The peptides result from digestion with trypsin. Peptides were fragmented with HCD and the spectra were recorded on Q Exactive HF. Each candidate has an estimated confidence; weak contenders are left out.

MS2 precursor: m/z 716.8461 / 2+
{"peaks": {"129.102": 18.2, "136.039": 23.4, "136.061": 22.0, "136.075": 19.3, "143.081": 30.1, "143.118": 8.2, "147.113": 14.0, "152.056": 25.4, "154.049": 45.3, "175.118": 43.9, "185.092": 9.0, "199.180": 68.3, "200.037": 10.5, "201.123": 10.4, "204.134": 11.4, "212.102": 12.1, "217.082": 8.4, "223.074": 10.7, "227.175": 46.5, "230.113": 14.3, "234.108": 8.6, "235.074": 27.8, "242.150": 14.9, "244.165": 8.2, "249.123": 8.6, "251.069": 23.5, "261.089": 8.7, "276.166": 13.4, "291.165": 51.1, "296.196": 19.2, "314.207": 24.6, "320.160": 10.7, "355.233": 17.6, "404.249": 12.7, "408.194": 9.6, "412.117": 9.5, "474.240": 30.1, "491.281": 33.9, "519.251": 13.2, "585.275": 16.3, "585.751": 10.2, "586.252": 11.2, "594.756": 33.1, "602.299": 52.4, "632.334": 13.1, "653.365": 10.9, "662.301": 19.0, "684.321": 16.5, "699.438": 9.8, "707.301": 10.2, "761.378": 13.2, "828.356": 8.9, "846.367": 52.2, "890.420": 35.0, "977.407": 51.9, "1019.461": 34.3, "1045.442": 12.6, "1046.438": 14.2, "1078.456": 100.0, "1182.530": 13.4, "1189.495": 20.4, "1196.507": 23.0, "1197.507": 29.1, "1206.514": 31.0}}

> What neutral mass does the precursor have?
The neutral mass is 1431.678 Da, from (m/z − 1.00728) × 2.

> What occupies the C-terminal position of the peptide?
Arginine (R).

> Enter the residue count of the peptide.
A total of 12 residues.

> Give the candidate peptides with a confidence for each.
LLQTMEDQGNQR (99%)

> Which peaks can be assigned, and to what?
175.118 [y1], 199.180 [a2], 227.175 [b2], 355.233 [b3], 474.240 [y4], 585.275 [y5-NH3], 594.756 [y10-H2O(2+)], 602.299 [y5], 828.356 [y7-H2O], 846.367 [y7], 977.407 [y8], 1078.456 [y9], 1189.495 [y10-NH3], 1206.514 [y10]